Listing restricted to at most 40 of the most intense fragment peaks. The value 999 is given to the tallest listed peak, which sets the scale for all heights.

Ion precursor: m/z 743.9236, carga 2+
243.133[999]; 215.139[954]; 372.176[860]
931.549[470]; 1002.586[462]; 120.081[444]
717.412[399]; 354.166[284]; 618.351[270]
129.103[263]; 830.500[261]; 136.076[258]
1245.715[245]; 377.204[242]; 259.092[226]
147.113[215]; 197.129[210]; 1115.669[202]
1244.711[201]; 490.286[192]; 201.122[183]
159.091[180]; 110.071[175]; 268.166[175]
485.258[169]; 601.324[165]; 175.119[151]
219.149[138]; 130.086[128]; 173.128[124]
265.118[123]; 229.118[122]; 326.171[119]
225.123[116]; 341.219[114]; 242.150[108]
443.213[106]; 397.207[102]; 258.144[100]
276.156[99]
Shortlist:
1. IEELATLVQLTEK (prob. 99%)
PTMs: none
Molecular formula: C66H115N15O23
Calculated mass: 1485.8290 Da
Mass error: +2.4 ppm
Backbone bonds with an ion: 11 of 12
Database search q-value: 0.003
Organism: Mytilus edulis
Termini: one end was not made by the enzyme
Order not shown by the fragments: I1-E2
Peaks accounted for:
129.103,y1-H2O
130.086,y1-NH3
147.113,y1
215.139,a2
225.123,b2-H2O
242.150,QL internal
243.133,b2
258.144,y2-H2O
259.092,EE internal
276.156,y2
341.219,LVQ internal
354.166,b3-H2O
372.176,b3
377.204,y3
443.213,EELA internal
485.258,b4
490.286,y4
601.324,y5-NH3
618.351,y5
717.412,y6
830.500,y7
931.549,y8
1002.586,y9
1115.669,y10
1244.711,y11
1245.715,y11 isotope

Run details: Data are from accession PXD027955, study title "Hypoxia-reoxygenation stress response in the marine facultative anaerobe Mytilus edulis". Origin (species): Mytilus edulis. Recorded for this sample: material: digestive gland mitochondria; extract: phosphoprotein enrichment; treatment: hypoxia-reoxygenation (10 min anoxia, 15 min reoxygenation). The enzyme used for digestion was trypsin. The experiment used Q Exactive as its mass spectrometer.